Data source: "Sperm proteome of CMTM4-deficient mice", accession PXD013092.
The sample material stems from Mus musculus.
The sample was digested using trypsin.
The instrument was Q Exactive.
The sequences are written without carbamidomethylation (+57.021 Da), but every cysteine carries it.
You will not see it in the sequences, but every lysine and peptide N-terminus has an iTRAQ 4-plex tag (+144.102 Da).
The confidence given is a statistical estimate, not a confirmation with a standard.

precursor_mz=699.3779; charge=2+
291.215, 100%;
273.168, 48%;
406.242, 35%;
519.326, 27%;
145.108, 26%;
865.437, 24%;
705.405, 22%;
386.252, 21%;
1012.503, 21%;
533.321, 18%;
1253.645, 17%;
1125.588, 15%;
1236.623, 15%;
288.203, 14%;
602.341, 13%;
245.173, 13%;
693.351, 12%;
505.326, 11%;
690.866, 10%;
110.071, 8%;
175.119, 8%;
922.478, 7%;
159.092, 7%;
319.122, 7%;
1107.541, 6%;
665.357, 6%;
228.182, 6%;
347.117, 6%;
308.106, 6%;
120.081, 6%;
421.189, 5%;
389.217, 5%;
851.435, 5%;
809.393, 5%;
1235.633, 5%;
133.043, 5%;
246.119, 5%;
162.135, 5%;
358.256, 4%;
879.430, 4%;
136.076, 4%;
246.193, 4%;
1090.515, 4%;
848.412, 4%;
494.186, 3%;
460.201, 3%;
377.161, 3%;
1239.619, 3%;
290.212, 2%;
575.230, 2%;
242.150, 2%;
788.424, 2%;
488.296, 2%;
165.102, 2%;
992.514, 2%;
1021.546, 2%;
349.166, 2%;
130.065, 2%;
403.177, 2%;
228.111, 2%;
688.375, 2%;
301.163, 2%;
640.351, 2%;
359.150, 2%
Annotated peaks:
- 291.22: y1
- 406.24: y2
- 519.33: y3
- 705.41: y4
- 865.44: y5
- 1012.50: y6
- 1125.59: y7
- 273.17: b1
- 386.25: b2
- 533.32: b3
- 693.35: b4
- 879.43: b5
- 992.51: b6
- 1107.54: b7
- 389.22: y2-NH3
- 688.38: y4-NH3
- 848.41: y5-NH3
- 1090.52: b7-NH3
- 245.17: a1
- 358.26: a2
- 505.33: a3
- 665.36: a4
- 851.44: a5
- 690.87: prec-NH3++
- 308.11: internal FC
- 319.12: internal CW-CO
- 347.12: internal CW
- 421.19: internal LFC
- 460.20: internal CWL
- 494.19: internal FCW
- 575.23: internal CWLD
- 120.08: F immonium
- 133.04: C(cam) immonium
- 159.09: W immonium
- 145.11: cleaved tag
Top candidate: QLFCWLDK
Conf.: fairly confident, 95%
Close rivals: QLFCWIDK [doubtful, 5%]
Leucine and isoleucine cannot be told apart here.
Modifications: only the fixed ones
Molecular formula: C60[13C]6H100N14[15N]2O15S
Calculated monoisotopic mass: 1396.7417 Da
Mass error: -0.3 ppm
Share of listed intensity explained: 77%
Bond coverage: 7 of 7
Measured neutral mass: 1396.741 Da
Order not shown by the fragments: none